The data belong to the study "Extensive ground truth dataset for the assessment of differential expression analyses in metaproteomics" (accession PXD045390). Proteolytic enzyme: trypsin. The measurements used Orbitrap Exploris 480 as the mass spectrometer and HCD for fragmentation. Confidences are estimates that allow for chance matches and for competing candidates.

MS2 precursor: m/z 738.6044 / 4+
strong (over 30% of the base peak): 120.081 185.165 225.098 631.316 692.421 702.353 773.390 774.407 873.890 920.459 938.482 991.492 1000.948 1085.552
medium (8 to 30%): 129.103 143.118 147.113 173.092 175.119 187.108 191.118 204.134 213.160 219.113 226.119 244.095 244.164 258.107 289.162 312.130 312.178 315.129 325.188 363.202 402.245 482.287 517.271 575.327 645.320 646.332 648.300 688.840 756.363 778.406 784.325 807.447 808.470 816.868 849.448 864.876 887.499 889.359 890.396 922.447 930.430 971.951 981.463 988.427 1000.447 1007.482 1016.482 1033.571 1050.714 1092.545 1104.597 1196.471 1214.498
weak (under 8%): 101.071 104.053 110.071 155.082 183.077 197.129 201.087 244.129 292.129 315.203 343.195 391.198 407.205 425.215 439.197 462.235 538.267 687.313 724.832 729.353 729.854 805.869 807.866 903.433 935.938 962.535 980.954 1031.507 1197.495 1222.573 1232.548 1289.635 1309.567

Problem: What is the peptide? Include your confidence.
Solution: SHSLFDSDVPHPEPSNLTAFAANDLNR, secure

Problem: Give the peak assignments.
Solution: 110.07 = imm. H; 120.08 = imm. F; 155.08 = internal TA-H2O; 173.09 = internal TA; 175.12 = y1; 191.12 = internal AF-CO; 197.13 = internal VP; 219.11 = internal AF; 225.10 = b2; 289.16 = y2; 312.13 = b3; 402.25 = y3; 407.21 = b4-H2O; 425.22 = b4; 517.27 = y4; 538.27 = y10-NH3^2; 631.32 = y5; 687.31 = b6; 702.35 = y6; 724.83 = b13^2; 756.36 = y7-NH3; 773.39 = y7; 807.87 = b15-H2O^2; 816.87 = b15^2; 864.88 = b16-H2O^2; 873.89 = b16^2; 889.36 = b8; 903.43 = y8-NH3; 920.46 = y8; 930.43 = b17^2; 971.95 = b18-H2O^2; 980.95 = b18^2; 981.46 = b18^2 13C; 988.43 = b9; 991.49 = y9; 1016.48 = b19^2; 1092.55 = y10
Probably co-isolated: VSGFFMDPLGIHR [z=2] - 187.11 = b2; 244.13 = b3; 312.18 = y2; 391.20 = b4; 482.29 = y4; 692.42 = y6; 807.45 = y7; 938.48 = y8; 1085.55 = y9